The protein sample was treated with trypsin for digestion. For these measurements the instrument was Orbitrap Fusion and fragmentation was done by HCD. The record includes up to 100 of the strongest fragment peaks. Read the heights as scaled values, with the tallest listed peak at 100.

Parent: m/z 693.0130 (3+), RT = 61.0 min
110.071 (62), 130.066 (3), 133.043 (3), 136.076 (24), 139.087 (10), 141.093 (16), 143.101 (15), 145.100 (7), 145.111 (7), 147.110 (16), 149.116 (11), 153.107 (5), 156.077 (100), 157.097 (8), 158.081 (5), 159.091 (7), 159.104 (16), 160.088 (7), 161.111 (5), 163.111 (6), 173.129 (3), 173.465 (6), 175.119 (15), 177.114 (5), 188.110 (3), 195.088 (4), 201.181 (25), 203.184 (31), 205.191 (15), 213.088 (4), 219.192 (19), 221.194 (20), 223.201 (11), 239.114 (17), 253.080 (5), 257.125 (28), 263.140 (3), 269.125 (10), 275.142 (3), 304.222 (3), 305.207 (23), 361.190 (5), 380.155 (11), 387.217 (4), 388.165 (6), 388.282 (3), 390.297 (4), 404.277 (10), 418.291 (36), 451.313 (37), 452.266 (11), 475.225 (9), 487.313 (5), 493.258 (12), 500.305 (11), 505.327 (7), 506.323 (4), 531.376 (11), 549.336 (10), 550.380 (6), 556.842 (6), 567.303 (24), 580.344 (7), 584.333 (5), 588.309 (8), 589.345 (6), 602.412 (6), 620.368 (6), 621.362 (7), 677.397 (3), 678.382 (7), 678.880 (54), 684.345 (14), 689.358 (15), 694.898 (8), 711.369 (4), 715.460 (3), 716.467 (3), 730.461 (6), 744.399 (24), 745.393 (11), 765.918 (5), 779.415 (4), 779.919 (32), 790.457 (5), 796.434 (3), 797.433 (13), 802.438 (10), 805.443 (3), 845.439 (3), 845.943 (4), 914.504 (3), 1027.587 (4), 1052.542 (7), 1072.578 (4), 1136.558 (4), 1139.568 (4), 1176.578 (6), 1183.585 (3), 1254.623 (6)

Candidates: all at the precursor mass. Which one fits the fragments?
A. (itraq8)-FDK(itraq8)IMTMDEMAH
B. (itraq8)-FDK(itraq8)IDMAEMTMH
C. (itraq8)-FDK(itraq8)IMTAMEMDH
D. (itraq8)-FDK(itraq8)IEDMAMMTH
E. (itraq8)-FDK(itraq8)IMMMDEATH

D fits best. Matched fragment ions of the b and y series: 4 for A, 7 for B, 4 for C, 11 for D and 5 for E.

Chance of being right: 99%
Identified fragments: Imm-H = 110.071 | y1 = 156.077 | y2-H2O = 239.114 | y2 = 257.125 | y3 = 388.165 | b3²⁺ = 500.305 | b4²⁺ = 556.842 | b2 = 567.303 | b5²⁺ = 621.362 | b6²⁺ = 678.880 | b7²⁺ = 744.399 | b8²⁺ = 779.919 | internal DK(itraq8)IE = 790.457 | b9²⁺ = 845.439 | b9²⁺ iso1 = 845.943